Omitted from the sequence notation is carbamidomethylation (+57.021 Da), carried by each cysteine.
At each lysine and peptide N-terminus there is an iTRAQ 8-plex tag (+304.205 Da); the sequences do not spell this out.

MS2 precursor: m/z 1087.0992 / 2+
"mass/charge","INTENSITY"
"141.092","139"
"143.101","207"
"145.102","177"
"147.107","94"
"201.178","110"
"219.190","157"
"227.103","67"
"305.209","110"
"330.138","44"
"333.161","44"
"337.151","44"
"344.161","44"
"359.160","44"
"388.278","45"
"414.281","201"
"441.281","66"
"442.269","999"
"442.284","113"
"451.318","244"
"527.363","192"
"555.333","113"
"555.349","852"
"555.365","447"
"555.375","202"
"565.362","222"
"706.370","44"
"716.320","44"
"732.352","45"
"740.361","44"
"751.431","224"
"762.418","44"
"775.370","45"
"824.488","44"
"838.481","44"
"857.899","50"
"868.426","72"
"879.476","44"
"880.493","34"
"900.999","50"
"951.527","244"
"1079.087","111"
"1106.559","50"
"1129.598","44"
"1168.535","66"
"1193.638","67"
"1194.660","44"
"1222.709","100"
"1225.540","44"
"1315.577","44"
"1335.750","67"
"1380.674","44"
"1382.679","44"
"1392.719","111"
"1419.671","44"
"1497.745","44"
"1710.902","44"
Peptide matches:
  HIPEGAALEAEWNK (firm)
Mods: only the fixed ones
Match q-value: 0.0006
Precursor neutral mass: 2172.184 Da
Residues the ladder does not order: P3-E4, L8-E9
Identified fragments:
227.10,int(PE)
305.21,cleaved tag
414.28,a1
442.27,b1
451.32,y1
527.36,a2
555.35,b2
565.36,y2
751.43,y3
838.48,b5
880.49,y4
951.53,y5
1193.64,y7
1392.72,y10

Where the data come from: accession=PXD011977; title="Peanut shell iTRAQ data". This sample is of Arachis hypogaea origin. Proteomic identification and quantitation of peanut shells under different treatment conditions. Samples were iTRAQ-labelled, pooled into two multiplexed sets, and each set was separated into high-pH reversed-phase fractions analysed by LC-MS/MS. Proteins were cut into peptides with trypsin. The instrument in this experiment was TripleTOF 5600.